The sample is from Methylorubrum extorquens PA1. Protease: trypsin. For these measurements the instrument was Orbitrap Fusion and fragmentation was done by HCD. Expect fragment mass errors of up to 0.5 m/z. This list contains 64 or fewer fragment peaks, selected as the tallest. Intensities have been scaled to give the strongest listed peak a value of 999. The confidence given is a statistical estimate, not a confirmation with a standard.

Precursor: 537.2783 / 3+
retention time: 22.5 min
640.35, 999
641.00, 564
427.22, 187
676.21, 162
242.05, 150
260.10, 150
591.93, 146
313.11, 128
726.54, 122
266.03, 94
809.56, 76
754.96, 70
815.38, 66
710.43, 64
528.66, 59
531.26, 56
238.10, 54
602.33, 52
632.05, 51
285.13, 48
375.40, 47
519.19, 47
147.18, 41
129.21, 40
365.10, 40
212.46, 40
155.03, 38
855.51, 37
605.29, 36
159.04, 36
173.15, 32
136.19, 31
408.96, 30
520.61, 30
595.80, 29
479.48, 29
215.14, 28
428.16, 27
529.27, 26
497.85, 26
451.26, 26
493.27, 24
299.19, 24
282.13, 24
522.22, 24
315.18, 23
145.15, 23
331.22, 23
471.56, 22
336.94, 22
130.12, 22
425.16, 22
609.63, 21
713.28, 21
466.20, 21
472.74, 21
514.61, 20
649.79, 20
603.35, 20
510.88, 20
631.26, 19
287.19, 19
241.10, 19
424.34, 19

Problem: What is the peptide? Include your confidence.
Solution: TGTAPGNRPGVAAGPMR [0.99]

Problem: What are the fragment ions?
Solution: 640.35 [y13++]; 427.22 [b9++ or y13+++]; 676.21 [y14++]; 242.05 [b3-H2O]; 260.10 [b3]; 591.93 [y12++]; 313.11 [b4-H2O]; 726.54 [y15++]; 266.03 [y5++]; 754.96 [y16++]; 602.33 [y6]; 855.51 [y9]; 159.04 [b2]; 331.22 [b4]; 603.35 [y6 isotope]

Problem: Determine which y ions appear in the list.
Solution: y5, y6, y9, y12, y13, y14, y15 and y16.

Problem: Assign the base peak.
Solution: The ion observed at m/z 640.35 is y13++. It represents the last 13 residues (PGNRPGVAAGPMR), charge 2+.

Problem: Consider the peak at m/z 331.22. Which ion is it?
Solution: You are looking at b4 at m/z 331.22, which corresponds to the first 4 residues (TGTA), charge 1+.